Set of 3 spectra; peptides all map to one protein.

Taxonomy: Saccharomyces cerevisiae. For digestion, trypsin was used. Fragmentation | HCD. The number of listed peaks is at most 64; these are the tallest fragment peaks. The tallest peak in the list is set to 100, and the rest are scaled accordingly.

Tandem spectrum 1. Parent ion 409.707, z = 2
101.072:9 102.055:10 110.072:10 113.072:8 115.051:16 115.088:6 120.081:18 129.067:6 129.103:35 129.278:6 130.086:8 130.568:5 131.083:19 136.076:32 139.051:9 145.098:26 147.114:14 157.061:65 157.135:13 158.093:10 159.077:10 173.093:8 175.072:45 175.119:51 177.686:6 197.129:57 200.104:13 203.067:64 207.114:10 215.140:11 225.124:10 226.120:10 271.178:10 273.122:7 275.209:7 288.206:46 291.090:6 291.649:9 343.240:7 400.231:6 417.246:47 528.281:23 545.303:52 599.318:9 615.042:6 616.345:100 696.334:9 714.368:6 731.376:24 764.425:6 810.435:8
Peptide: SDAQEIR
Assignment confidence: very strong, 99%
Peak annotations: 616.345 -> y5, 203.067 -> b2, 545.303 -> y4, 175.119 -> y1, 417.246 -> y3, 288.206 -> y2, 175.072 -> a2, 731.376 -> y6, 528.281 -> y4-17, 200.104 -> int(AQ), 271.178 -> y2-17, 102.055 -> immonium E, 158.093 -> y1-17, 101.072 -> immonium Q, 599.318 -> y5-17

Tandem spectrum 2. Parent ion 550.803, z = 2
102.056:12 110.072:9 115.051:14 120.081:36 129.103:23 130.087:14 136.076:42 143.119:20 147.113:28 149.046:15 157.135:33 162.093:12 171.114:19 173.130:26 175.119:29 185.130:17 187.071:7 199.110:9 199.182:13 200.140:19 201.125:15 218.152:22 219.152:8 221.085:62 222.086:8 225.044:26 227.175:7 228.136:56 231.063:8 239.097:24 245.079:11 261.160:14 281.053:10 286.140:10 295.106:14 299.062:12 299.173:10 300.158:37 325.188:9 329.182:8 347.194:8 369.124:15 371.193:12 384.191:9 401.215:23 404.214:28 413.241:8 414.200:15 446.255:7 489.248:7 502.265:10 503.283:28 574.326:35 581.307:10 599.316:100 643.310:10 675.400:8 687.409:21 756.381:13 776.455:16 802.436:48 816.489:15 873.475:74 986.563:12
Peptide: (carb)-AIADLAVGEAK
Assignment confidence: strong, 90%
Peak annotations: 873.475 -> y9, 228.136 -> b2, 802.436 -> y8, 300.158 -> int(IAD), 574.326 -> y6, 147.113 -> y1, 404.214 -> y4, 503.283 -> y5, 129.103 -> y1-18, 218.152 -> y2, 687.409 -> y7, 200.140 -> a2, 414.200 -> b4, 201.125 -> y2-17, 130.087 -> y1-17, 115.051 -> b1, 371.193 -> int(ADLA), 986.563 -> y10, 102.056 -> immonium E, 299.173 -> b3, 286.140 -> int(VGE), 329.182 -> y3-18, 413.241 -> int(IADL), 347.194 -> y3

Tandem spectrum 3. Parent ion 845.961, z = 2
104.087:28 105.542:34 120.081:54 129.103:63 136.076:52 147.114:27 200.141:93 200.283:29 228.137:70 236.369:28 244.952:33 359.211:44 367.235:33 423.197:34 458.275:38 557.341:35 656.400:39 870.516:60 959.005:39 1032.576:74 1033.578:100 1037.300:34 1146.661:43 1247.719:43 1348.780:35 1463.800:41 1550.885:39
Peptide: NLDTTLYN(deam)VVVVSPR
Assignment confidence: strong, 95%
Peak annotations: 1033.578 -> y9, 200.141 -> a2, 228.137 -> b2, 870.516 -> y8, 136.076 -> immonium Y, 359.211 -> y3, 1247.719 -> y11, 1146.661 -> y10, 1463.800 -> y13, 656.400 -> y6, 458.275 -> y4, 557.341 -> y5, 1348.780 -> y12

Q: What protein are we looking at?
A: External NADH-ubiquinone oxidoreductase 1, mitochondrial (NDE1, P40215).

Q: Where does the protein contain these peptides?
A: NLDTTLYNVVVVSPR (130-144), SDAQEIR (245-251), AIADLAVGEAK (505-515).

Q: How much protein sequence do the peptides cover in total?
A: 6% (33 of 560 residues).